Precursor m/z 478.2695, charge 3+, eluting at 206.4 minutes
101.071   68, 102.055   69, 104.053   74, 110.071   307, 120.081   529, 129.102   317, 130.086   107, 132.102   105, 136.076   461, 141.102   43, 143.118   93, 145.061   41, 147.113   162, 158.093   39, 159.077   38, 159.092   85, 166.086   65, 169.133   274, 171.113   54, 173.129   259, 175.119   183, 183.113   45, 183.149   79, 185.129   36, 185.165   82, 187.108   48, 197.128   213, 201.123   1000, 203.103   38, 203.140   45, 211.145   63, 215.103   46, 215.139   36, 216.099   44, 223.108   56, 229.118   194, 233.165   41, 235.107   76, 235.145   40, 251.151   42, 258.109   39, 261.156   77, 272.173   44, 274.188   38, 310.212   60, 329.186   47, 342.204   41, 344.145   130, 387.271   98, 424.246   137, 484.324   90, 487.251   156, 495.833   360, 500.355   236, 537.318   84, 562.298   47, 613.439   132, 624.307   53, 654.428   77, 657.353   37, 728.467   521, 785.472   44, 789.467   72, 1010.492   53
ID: LPVLSWIHPENK
Est. probability: 50%
Lower-ranked matches: IPVLSWIHPENK, probability 50%
Precursor neutral mass: 1431.787 Da
Ions assigned, assuming the first:
mz,ion
147.113,y1
261.156,y2
487.251,y4
624.307,y5
1010.492,y8
562.298,y9²⁺
211.145,b2
310.212,b3
129.102,y1-H2O
130.086,y1-NH3
183.149,a2
102.055,imm E
110.071,imm H
159.092,imm W
Another precursor seems to contribute: DIDILIVR/2 at m/z 478.79, with y1 175.119, b2 229.118, y2 274.188, b3 344.145, y3 387.271, y4 500.355, y5 613.439, y6 728.467

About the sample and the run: Species listed for the study: Callithrix jacchus and Mus musculus. Recorded for this sample: health: normal; time: adult; extract: postsynaptic density fraction. Enzyme: trypsin. How were the spectra acquired? On Q Exactive HF-X, using HCD.